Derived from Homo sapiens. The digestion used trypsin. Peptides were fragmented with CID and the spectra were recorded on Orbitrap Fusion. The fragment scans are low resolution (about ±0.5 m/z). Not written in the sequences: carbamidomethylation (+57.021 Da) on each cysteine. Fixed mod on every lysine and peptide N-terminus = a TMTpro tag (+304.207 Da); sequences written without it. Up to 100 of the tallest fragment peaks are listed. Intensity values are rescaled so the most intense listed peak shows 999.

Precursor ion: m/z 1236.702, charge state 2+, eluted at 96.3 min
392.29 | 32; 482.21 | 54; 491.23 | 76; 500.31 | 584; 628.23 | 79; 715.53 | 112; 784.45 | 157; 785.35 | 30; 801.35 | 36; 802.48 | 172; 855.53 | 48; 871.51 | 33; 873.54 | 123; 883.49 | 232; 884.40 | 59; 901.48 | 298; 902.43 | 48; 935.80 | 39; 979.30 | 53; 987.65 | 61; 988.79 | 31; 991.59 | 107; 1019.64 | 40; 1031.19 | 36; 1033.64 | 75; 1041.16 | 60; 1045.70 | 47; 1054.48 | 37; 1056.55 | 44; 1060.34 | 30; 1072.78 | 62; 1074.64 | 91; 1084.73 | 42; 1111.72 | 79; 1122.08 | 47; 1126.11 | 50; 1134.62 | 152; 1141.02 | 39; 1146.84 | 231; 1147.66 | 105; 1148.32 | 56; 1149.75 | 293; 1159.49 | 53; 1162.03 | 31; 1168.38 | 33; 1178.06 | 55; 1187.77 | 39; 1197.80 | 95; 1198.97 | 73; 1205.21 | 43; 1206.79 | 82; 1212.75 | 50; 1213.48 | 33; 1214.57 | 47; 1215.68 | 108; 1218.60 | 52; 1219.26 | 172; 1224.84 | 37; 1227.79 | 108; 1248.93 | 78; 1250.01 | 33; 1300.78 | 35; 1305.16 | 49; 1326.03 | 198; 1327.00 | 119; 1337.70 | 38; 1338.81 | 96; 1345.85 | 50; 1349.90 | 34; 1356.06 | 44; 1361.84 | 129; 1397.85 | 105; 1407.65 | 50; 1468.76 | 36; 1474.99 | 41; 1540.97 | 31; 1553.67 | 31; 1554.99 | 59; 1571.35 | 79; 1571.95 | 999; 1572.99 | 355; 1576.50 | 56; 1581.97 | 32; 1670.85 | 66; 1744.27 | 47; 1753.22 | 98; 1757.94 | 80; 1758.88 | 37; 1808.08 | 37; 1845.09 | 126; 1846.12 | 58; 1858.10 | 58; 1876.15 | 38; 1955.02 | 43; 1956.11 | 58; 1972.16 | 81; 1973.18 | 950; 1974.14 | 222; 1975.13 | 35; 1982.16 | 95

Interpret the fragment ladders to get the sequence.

Precursor record: m/z 1236.702 | charge 2+ | neutral mass 2471.389 Da.

y ions in order from the C-terminus, measured from water plus a proton (19.018):
y? 500.31: +481.29 = a gap of unknown composition
y? 1134.62: +634.31 = a gap of unknown composition
y? 1361.84: +227.22 = a mass that would fit A + R, or L/I + N, or Q + V
y? 1474.99: +113.15 = L/I
y? 1571.95: +96.96 = P
y? 1757.94: +185.99 = a mass that would fit W, or A + D, or E + G, or S + V
y? 1845.09: +87.15 = S
y? 1982.16: +137.07 = H
Spacing between the final y ion and MH+: 490.24 = a mass that would fit W, or A + D, or E + G, or S + V, after taking off the terminal +304.21

b series, N-terminal residue first, counted from a proton (1.007):
b1 392.29: +391.28 = S with the terminal +304.21
b2 491.23: +98.94 = V
b4 715.53: +224.30 = a mass that would fit H + S
b5 802.48: +86.95 = S
b6 901.48: +99.00 = V
b8 1111.72: +210.24 = a mass that would fit L/I + P
b9 1224.84: +113.12 = L/I
b10 1338.81: +113.97 = N
b12 1858.10: +519.29 = a mass that would fit K(+304.21) + S
b13 1973.18: +115.08 = D
Last b -> MH+ - H2O (whole peptide): 481.21 = a gap of unknown composition

Putting the steps together: SVHSSVPLLN[gap 519.29]D[gap 481.29]. This is not a full sequence. L = Leu or Ile.

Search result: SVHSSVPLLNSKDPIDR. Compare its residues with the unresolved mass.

519.29 Da is SK[TMTpro], whose residues add up to 519.334.
481.29 Da is PIDR, whose residues add up to 481.265.
Peptide mass: 2471.399 Da (calculated).

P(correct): 0.99
Assigned peaks:
b1	392.29
b2	491.23
y4	500.31
b4	715.53
b5-H2O	784.45
b5-H2O iso1	785.35
b5	802.48
a6	873.54
b6-H2O	883.49
b6-H2O iso1	884.40
b6	901.48
b6 iso1	902.43
y15^2	991.59
y16^2	1041.16
b8	1111.72
y7	1134.62
b16^2	1149.75
b9-H2O	1206.79
b9	1224.84
p-H2O^2	1227.79
b10	1338.81
y9	1361.84
a11	1397.85
y10	1474.99
y11-NH3	1554.99
y11	1571.95
y11 iso1	1572.99
y13	1757.94
y13 iso1	1758.88
y14	1845.09
y14 iso1	1846.12
b12	1858.10
b13-NH3	1956.11
b13	1973.18
b13 iso1	1974.14
y15	1982.16